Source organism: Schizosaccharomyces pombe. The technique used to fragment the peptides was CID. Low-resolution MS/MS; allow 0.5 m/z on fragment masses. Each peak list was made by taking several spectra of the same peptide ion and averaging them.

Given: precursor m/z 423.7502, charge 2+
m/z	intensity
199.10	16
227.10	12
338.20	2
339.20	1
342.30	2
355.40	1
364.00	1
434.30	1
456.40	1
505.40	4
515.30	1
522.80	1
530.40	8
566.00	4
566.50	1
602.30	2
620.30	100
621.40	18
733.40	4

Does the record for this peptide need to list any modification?
Modifications to report: none.

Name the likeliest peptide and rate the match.
LIDASTVK
Conf.: secure

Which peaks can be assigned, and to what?
505.40 [y5], 620.30 [y6], 733.40 [y7], 227.10 [b2], 342.30 [b3], 199.10 [a2], 621.40 [y6 isotope]